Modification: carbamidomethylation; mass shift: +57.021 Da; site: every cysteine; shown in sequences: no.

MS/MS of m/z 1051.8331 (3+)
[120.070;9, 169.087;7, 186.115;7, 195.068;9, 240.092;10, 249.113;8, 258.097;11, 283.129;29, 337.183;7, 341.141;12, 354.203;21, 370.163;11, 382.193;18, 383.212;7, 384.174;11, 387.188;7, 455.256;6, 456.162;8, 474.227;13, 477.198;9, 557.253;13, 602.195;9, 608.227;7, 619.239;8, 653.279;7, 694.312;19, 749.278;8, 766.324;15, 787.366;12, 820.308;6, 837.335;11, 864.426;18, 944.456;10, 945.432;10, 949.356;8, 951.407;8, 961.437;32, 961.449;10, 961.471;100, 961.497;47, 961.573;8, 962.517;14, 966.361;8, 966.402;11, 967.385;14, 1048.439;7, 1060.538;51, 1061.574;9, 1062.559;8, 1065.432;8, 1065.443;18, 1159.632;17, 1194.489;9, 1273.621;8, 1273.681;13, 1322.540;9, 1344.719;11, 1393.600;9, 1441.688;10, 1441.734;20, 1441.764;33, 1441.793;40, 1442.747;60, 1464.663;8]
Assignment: NPEN(deam)YFAEVEQAAFTPANVVPGIGYSPDR (90%); alternatively N(deam)PENYFAEVEQAAFTPANVVPGIGYSPDR (10%)
Formula: C142H205N35O47
Calculated mass: 3152.4727 Da
Precursor mass error: +1.5 ppm
From protein: Catalase (katA, Q9ZKX5)
Location: 302-330
Protein's organism: Helicobacter pylori
Neutral mass: 3152.477 Da
Order not shown by the fragments: N1-E3, N4-Y5, F6-A7, A13-T15, P16-V19, G22-I23, G24-Y25, S26-R29
Assigned peaks, assuming the first:
y4 474.227
y6 +GY 694.312
y8 +GI 864.426
y9 +P 961.471
y10 +V 1060.538
y14 1441.734
b3 +NPE 341.141
b5 +N(deam)Y 619.239
b7 +FA 837.335
b8 +E 966.402
b9 +V 1065.443
b10 +E 1194.489
b11 +Q 1322.540
b12 +A 1393.600
y9-NH3 944.456
b6-NH3 749.278
b7-NH3 820.308
b8-NH3 949.356
b9-NH3 1048.439

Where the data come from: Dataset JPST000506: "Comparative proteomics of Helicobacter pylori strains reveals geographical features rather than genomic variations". The sample: organism: Helicobacter pylori. Peptides were produced with trypsin as the protease.